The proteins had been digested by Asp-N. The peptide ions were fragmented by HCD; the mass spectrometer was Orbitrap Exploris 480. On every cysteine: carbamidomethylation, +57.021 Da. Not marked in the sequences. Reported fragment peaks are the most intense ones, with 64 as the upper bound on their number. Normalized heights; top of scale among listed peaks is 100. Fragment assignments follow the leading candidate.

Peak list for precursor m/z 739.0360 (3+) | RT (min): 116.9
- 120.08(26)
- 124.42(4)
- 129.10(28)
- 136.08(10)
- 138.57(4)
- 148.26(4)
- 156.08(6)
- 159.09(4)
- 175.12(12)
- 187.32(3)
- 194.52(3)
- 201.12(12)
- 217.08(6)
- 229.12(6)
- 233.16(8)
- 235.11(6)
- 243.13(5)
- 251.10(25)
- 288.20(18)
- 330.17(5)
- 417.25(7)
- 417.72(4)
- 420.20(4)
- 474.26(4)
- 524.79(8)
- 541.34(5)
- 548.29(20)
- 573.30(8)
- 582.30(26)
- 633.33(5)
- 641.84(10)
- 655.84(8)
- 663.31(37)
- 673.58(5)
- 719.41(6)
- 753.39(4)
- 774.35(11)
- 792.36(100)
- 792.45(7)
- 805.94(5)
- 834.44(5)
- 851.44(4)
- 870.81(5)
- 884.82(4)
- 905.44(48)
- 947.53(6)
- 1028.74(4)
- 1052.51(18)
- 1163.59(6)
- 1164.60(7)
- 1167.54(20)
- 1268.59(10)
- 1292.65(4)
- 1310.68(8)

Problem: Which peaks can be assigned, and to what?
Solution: 175.12 -> y1; 288.20 -> y2; 417.25 -> y3; 548.29 -> y4; 663.31 -> y5; 792.36 -> y6; 905.44 -> y7; 1052.51 -> y8; 1167.54 -> y9; 1268.59 -> y10; 719.41 -> b6; 834.44 -> b7; 417.72 -> b7++; 947.53 -> b8; 474.26 -> b8++; 524.79 -> b9++; 1163.59 -> b10; 582.30 -> b10++; 1310.68 -> b11; 655.84 -> b11++; 774.35 -> y6-H2O; 573.30 -> b10-H2O++; 1292.65 -> b11-H2O; 251.10 -> a2; 201.12 -> int(LD-CO); 217.08 -> int(TD); 229.12 -> int(LD); 243.13 -> int(IE); 330.17 -> int(DLT); 120.08 -> immonium F; 136.08 -> immonium Y; 1164.60 -> b10 iso1

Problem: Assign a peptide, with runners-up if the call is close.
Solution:
#1 DYKKALDLTDFIEDMELR [confident]

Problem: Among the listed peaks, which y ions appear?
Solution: y1, y2, y3, y4, y5, y6, y7, y8, y9 and y10.

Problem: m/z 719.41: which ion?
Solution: The peak at m/z 719.41 belongs to b6, i.e. the first 6 residues (DYKKAL), charge 1+.

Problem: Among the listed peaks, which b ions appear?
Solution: b6, b7, b8, b9, b10 and b11.

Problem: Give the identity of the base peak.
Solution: Ion: y6. m/z: 792.36. Corresponds to the last 6 residues (EDMELR), charge 1+.